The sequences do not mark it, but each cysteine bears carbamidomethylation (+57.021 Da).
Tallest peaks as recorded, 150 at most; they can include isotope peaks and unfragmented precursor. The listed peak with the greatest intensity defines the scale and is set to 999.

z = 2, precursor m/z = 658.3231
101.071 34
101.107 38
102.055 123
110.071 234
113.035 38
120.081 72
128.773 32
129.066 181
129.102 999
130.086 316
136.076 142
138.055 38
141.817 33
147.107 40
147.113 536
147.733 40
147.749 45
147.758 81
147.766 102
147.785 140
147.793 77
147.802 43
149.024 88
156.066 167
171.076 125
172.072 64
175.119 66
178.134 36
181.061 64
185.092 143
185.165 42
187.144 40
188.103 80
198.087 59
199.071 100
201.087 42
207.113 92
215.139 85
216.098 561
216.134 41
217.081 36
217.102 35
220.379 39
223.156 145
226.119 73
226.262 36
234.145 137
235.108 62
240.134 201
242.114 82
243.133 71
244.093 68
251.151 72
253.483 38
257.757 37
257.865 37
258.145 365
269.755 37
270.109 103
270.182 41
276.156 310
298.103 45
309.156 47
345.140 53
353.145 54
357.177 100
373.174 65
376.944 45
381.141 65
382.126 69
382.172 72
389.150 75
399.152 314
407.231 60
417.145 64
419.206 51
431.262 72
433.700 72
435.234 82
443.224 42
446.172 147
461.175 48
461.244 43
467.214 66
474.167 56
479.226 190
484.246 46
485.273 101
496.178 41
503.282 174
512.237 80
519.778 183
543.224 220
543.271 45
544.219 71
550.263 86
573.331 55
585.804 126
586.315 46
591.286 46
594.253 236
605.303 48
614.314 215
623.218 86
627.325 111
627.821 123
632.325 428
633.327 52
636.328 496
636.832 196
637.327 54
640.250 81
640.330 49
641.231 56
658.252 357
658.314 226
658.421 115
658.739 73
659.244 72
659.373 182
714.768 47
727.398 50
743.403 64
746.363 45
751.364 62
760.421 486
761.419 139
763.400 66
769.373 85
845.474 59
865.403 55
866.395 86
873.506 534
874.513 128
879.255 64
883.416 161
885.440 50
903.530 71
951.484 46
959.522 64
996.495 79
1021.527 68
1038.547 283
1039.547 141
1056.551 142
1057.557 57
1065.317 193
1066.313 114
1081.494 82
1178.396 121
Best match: KENLT(+79.97)NLFEK
Est. probability: 99%
Modifications: phosphorylation on T5; Formula: C55H91N14O21P; Monoisotopic mass: 1314.6221 Da; Neutral mass: 1314.632 Da
Fragment ions:
101.107  a1
102.055  immonium E
120.081  immonium F
129.102  y1-H2O
130.086  y1-NH3
147.113  y1
240.134  b2-H2O
258.145  b2
276.156  y2
485.273  b4
658.314  p++

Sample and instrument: Source organism: Borreliella burgdorferi. Recorded for this sample: run type: fraction series; strain: B31-5A4; extract: total proteome, high pH reversed-phase fractionation; fraction: fraction 10.